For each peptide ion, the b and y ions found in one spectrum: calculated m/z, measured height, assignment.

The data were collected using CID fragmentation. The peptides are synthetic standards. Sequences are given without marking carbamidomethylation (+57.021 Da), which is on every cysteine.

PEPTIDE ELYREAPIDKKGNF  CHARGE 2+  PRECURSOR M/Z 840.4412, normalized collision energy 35
	m/z 430.22 intensiteit 30 <b7 2+>
	m/z 465.25 intensiteit 160 <y4>
	m/z 559.80 intensiteit 20 <y10 2+>
	m/z 562.30 intensiteit 40 <b4>
	m/z 593.34 intensiteit 529 <y5>
	m/z 608.32 intensiteit 20 <b10 2+>
	m/z 672.37 intensiteit 300 <b11 2+>
	m/z 691.34 intensiteit 240 <b5>
	m/z 700.88 intensiteit 110 <b12 2+>
	m/z 708.37 intensiteit 120 <y6>
	m/z 719.38 intensiteit 40 <y12 2+>
	m/z 757.90 intensiteit 350 <b13 2+>
	m/z 762.38 intensiteit 370 <b6>
	m/z 775.92 intensiteit 310 <y13 2+>
	m/z 918.50 intensiteit 170 <y8>
	m/z 972.51 intensiteit 240 <b8>
	m/z 989.54 intensiteit 100 <y9>
	m/z 1087.54 intensiteit 999 <b9>
	m/z 1118.58 intensiteit 20 <y10>
	m/z 1215.64 intensiteit 340 <b10>

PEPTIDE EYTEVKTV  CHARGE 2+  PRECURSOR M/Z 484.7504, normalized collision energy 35
	m/z 219.13 intensiteit 111 <y2>
	m/z 293.11 intensiteit 37 <b2>
	m/z 338.70 intensiteit 296 <y6 2+>
	m/z 347.23 intensiteit 999 <y3>
	m/z 375.69 intensiteit 111 <b6 2+>
	m/z 420.23 intensiteit 148 <y7 2+>
	m/z 426.21 intensiteit 370 <b7 2+>
	m/z 446.30 intensiteit 481 <y4>
	m/z 523.20 intensiteit 37 <b4>
	m/z 575.34 intensiteit 111 <y5>
	m/z 622.27 intensiteit 74 <b5>
	m/z 676.39 intensiteit 148 <y6>
	m/z 750.37 intensiteit 37 <b6>
	m/z 851.41 intensiteit 37 <b7>

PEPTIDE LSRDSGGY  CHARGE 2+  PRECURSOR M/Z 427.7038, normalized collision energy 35
	m/z 182.08 intensiteit 579 <y1>
	m/z 201.12 intensiteit 60 <b2>
	m/z 239.10 intensiteit 290 <y2>
	m/z 296.12 intensiteit 60 <y3>
	m/z 308.66 intensiteit 20 <b6 2+>
	m/z 357.22 intensiteit 60 <b3>
	m/z 383.16 intensiteit 60 <y4>
	m/z 472.25 intensiteit 100 <b4>
	m/z 498.18 intensiteit 30 <y5>
	m/z 559.28 intensiteit 170 <b5>
	m/z 616.30 intensiteit 470 <b6>
	m/z 654.28 intensiteit 220 <y6>
	m/z 673.33 intensiteit 999 <b7>
	m/z 741.32 intensiteit 310 <y7>

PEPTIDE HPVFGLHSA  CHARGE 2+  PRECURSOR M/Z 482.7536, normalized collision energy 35
	m/z 177.09 intensiteit 70 <y2>
	m/z 235.12 intensiteit 519 <b2>
	m/z 242.63 intensiteit 20 <y5 2+>
	m/z 314.15 intensiteit 130 <y3>
	m/z 316.16 intensiteit 110 <y6 2+>
	m/z 326.18 intensiteit 30 <b6 2+>
	m/z 334.19 intensiteit 30 <b3>
	m/z 365.70 intensiteit 20 <y7 2+>
	m/z 394.71 intensiteit 809 <b7 2+>
	m/z 414.22 intensiteit 859 <y8 2+>
	m/z 427.23 intensiteit 30 <y4>
	m/z 438.23 intensiteit 999 <b8 2+>
	m/z 538.28 intensiteit 20 <b5>
	m/z 631.32 intensiteit 210 <y6>
	m/z 651.36 intensiteit 340 <b6>
	m/z 730.39 intensiteit 390 <y7>
	m/z 788.42 intensiteit 110 <b7>
	m/z 827.44 intensiteit 450 <y8>

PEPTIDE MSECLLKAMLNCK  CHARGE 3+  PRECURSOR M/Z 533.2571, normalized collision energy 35
	m/z 219.08 intensiteit 20 <b2>
	m/z 307.14 intensiteit 20 <y2>
	m/z 368.68 intensiteit 10 <y6 2+>
	m/z 421.19 intensiteit 30 <y3>
	m/z 431.71 intensiteit 10 <b7 2+>
	m/z 432.73 intensiteit 50 <y7 2+>
	m/z 467.23 intensiteit 20 <b8 2+>
	m/z 489.27 intensiteit 30 <y8 2+>
	m/z 508.15 intensiteit 10 <b4>
	m/z 545.81 intensiteit 30 <y9 2+>
	m/z 589.29 intensiteit 10 <b10 2+>
	m/z 625.82 intensiteit 70 <y10 2+>
	m/z 665.31 intensiteit 20 <y5>
	m/z 690.35 intensiteit 300 <y11 2+>
	m/z 734.32 intensiteit 999 <b6>
	m/z 736.35 intensiteit 60 <y6>
	m/z 862.42 intensiteit 10 <b7>
	m/z 933.45 intensiteit 20 <b8>